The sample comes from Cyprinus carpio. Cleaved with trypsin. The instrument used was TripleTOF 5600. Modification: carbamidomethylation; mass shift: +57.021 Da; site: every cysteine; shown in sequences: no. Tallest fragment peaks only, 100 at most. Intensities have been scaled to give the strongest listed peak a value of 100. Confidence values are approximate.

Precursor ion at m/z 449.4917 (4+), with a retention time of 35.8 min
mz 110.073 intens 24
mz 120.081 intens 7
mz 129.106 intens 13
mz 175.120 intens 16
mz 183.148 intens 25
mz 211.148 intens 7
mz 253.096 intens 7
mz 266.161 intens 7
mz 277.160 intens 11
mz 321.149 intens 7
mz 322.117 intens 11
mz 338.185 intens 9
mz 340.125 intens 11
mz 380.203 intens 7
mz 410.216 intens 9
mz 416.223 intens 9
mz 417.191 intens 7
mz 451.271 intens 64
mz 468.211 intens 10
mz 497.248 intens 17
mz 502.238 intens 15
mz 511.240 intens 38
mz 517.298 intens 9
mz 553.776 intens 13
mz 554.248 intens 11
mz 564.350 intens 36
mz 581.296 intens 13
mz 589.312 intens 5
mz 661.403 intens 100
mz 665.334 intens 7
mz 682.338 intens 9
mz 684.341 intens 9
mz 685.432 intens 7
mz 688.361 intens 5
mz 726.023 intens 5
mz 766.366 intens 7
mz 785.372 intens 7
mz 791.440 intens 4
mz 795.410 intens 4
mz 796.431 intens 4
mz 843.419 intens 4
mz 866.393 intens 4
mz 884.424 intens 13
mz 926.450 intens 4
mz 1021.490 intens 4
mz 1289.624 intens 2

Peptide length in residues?
15 amino acid residues.

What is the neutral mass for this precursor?
1793.938 Da [(m/z − 1.00728) × 4].

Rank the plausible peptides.
- SDHKLSTDHIPILYR (prob. 0.99)

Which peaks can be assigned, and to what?
661.403: y_5; 451.271: y_3; 511.240: b_9^2; 564.350: y_4; 110.073: immonium H; 175.120: y_1; 502.238: b_9-18^2; 884.424: b_8; 581.296: b_5; 322.117: b_3-18; 340.125: b_3; 468.211: b_4; 338.185: y_2; 266.161: HK internal; 866.393: b_8-18; 1021.490: b_9